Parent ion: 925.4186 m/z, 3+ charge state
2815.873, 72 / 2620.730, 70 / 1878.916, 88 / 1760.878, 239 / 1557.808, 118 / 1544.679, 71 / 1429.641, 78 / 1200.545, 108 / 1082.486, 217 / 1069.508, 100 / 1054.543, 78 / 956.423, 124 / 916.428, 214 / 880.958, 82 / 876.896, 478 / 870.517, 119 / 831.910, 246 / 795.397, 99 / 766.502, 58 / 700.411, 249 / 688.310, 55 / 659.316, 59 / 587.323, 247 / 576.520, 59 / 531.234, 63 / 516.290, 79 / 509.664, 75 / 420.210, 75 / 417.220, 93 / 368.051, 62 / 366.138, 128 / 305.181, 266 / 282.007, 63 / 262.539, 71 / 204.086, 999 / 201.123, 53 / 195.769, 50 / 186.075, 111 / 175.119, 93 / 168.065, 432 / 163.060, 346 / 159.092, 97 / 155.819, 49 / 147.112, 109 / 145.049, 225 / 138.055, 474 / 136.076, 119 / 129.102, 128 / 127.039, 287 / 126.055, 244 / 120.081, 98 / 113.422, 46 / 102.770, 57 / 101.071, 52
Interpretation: N[+1216.4229]MSNQLGLLAVNQR 90%
Elemental formula: C110H188N24O56S
Theoretical neutral mass: 2773.2322 Da
Error: +0.6 ppm
Backbone bonds with an ion: 6 of 13
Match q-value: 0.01
Order taken from the database: N1-L6, G7-L8, N12-Q13
What each peak is: 204.086 (ox HexNAc); 138.055 (ox HexNAc fragment); 168.065 (ox HexNAc-2H2O); 700.411 (y6); 587.323 (y5); 366.138 (ox HexHexNAc); 870.517 (y8); 1557.808 (Y0); 186.075 (ox HexNAc-H2O); 417.220 (y3); 175.119 (y1); 880.958 (Y1++); 516.290 (y4); 688.310 (b6); 101.071 (imm(Q))

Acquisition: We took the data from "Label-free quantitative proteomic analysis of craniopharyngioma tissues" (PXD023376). The material is from Homo sapiens. Recorded for this sample: material: tumor tissue; clinical group: papillary craniopharyngioma. The protease here was trypsin. Acquisition details: instrument Q Exactive Plus, fragmentation HCD.